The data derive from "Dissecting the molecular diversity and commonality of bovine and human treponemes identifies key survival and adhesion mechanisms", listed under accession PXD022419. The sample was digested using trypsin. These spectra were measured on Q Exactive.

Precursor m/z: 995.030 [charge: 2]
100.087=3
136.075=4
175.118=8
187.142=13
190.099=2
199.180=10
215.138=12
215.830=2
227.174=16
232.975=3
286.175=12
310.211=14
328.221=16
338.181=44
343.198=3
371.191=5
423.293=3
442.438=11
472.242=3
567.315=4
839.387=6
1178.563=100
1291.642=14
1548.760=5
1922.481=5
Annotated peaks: y10 1178.563, y2 338.181, b3 328.221, b2 227.174, y11 1291.642, b3-H2O 310.211, int. IT-CO 187.142, int. IT 215.138, int. TLA 286.175, a2 199.180, y1 175.118, y7 839.387, y14 1548.760, int. LAAD 371.191, imm. Y 136.075, b4-H2O 423.293
Peptide call: LITLAADIPIEGSIEDYR, 0.90
PTMs: none
Share of listed intensity explained: 89%
Bonds covered: 8 of 17
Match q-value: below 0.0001
Protein: DNA polymerase I (polA, A0AA87NNY8)
Position in protein: 247-264